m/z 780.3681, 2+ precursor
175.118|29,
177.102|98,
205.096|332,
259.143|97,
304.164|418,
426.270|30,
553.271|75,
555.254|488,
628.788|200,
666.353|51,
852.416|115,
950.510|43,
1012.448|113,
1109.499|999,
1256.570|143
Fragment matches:
175.118,y1
553.271,y5
666.353,y6
852.416,y8
1012.448,y9
1109.499,y10
555.254,y10^2
1256.570,y11
628.788,y11^2
205.096,b2
304.164,b3
177.102,a2
Candidates, best first:
#1 GFVFPC[+57.0215]GEIYGGTR	0.99
Mods: carbamidomethylation on C6
Molecular formula: C71H102N18O20S
Precursor mass error: -1.4 ppm
Matched intensity: 95%
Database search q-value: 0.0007
Residues the ladder does not order: G1-F2, G7-E8, Y10-T13

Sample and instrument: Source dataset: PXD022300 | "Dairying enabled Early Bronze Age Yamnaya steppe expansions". Conditions of this sample: organism: Homo sapiens; material: dental calculus (ancient). Protein cleavage by trypsin. The experiment used Q Exactive HF as its mass spectrometer.